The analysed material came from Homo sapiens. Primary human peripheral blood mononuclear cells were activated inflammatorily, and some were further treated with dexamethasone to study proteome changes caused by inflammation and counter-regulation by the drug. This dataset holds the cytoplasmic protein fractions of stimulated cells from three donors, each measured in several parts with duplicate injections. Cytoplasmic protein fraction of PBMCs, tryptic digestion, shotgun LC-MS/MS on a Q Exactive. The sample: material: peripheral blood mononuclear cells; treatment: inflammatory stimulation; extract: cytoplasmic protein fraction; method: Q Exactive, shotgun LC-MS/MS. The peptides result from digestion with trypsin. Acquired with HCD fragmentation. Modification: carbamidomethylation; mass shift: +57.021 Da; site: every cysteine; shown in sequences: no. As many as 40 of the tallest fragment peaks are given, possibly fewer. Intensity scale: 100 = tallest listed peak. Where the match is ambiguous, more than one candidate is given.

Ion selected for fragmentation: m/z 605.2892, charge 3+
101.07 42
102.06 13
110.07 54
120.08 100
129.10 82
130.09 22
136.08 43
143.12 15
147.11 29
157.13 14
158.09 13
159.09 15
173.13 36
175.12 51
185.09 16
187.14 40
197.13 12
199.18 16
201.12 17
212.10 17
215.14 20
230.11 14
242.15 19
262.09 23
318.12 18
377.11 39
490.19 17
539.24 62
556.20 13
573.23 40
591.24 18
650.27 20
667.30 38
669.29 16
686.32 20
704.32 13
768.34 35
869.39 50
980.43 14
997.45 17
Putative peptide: M[+15.9949]NDLTIIQTTQGFCR, 99%
PTMs: oxidation on M1 | Chemical formula: C75H124N22O26S2 | Intensity explained: 65% | Backbone bonds with an ion: 11 of 14 | Source protein: Phosphopentomutase (PGM2, Q96G03) | Position in protein: 73-87 | Taxon: Homo sapiens | Observed mass: 1812.846 Da | Stretches of unproven order: M1-N2, G12-C14
What each peak is:
mz,ion
120.08,imm F
539.24,y4
175.12,y1
869.39,y7
101.07,imm Q
573.23,b5-H2O
187.14,internal-LT-CO
377.11,b3
667.30,y5
768.34,y6
262.09,b2
686.32,b6-H2O
650.27,y5-NH3
215.14,internal-LT
242.15,internal-IQ
318.12,y2-NH3
591.24,b5
997.45,y8
212.10,internal-QT-H2O
490.19,b4
980.43,y8-NH3
230.11,internal-QT
704.32,b6
158.09,y1-NH3
197.13,internal-LT-H2O